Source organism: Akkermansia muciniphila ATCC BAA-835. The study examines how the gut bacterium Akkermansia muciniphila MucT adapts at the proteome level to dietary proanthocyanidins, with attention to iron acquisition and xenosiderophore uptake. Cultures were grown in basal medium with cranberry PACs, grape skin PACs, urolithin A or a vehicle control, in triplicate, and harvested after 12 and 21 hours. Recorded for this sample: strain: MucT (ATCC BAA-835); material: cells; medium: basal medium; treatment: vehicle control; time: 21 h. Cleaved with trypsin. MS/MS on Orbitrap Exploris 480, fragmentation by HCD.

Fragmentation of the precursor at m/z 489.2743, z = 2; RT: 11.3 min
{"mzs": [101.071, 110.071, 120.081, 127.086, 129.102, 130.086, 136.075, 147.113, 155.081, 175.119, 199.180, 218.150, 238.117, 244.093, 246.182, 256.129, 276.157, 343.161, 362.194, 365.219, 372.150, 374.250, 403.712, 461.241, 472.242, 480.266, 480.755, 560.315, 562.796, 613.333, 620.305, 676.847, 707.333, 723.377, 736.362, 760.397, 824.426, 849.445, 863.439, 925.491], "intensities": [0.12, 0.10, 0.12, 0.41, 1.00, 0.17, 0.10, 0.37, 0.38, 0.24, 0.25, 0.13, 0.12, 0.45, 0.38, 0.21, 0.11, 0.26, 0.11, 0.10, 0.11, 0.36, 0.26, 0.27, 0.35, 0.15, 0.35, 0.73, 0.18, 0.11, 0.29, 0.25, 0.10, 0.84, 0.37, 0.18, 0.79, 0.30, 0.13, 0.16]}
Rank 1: KINDAAFAK
P(correct): 99%
Other possibilities: none
Modifications: none
Elemental formula: C44H72N12O13
Calculated mass: 976.5342 Da
Matched intensity: 30%
Protein: UvrB/UvrC protein (Amuc_0605, B2UPG5)
Precursor neutral mass: 976.534 Da
Matched peaks: 147.113 y1, 218.150 y2, 365.219 y3, 736.362 y7, 849.445 y8, 613.333 b6, 760.397 b7, 129.102 y1-H2O, 130.086 y1-NH3, 480.266 prec-H2O 2+, 343.161 internal IND, 372.150 internal NDAA, 120.081 immonium F